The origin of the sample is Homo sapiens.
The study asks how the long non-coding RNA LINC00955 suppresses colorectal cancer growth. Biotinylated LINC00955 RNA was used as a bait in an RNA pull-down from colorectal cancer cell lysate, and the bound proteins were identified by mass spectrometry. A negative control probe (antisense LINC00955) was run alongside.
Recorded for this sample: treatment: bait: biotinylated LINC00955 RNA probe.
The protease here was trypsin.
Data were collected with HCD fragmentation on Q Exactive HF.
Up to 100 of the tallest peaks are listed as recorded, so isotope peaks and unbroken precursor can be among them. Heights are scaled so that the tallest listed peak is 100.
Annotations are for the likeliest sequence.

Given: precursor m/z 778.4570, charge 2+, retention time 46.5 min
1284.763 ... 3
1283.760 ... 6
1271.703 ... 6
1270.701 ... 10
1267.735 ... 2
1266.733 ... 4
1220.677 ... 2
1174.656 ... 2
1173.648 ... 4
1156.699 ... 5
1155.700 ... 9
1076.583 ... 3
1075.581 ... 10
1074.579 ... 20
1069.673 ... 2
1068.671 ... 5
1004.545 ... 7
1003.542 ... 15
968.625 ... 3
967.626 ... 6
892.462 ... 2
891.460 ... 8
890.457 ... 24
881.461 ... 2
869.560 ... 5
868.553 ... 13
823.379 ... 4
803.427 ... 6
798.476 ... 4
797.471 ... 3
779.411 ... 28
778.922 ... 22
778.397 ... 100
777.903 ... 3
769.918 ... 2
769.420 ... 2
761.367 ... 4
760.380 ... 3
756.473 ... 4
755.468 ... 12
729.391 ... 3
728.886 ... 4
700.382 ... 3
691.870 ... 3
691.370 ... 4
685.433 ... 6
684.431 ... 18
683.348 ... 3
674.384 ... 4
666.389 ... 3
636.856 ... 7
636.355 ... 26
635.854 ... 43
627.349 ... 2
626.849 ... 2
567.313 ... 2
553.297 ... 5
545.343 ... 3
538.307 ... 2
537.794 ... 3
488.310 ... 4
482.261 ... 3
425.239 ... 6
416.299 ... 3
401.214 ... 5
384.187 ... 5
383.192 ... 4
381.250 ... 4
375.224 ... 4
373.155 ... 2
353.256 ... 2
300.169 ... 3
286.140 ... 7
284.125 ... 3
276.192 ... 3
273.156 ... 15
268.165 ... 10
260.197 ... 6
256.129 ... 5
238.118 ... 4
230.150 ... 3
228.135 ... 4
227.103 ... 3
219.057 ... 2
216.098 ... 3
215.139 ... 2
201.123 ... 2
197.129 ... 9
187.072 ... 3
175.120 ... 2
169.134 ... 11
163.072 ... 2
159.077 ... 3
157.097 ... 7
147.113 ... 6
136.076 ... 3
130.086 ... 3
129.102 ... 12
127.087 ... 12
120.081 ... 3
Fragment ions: 147.113 y1, 260.197 y2, 375.224 y3, 488.310 y4, 684.431 y6, 755.468 y7, 868.553 y8, 967.626 y9, 1068.671 y10, 1155.700 y11, 1283.760 y12, 273.156 b2, 401.214 b3, 129.102 y1-H2O, 130.086 y1-NH3, 1266.733 y12-NH3, 256.129 b2-NH3, 384.187 b3-NH3, 268.165 internal-APV, 381.250 internal-VLAP, 425.239 internal-PVID, 685.433 y6 iso1, 756.473 y7 iso1, 869.560 y8 iso1, 968.625 y9 iso1, 1069.673 y10 iso1, 1156.699 y11 iso1, 1267.735 y12-NH3 iso1, 1284.763 y12 iso1
Leading candidate: TK(carb)QSTVLAPVIDLK (fairly confident, 90%)
Modifications: carbamylation on K2; Elemental formula: C69H122N18O22; Cleavages seen: 11 of 13; Protein match: Splicing factor 45 (RBM17, Q96I25); Location: 45-58; Taxon: Homo sapiens; Measured neutral mass: 1554.899 Da; Order taken from the database: T1-K2, P9-V10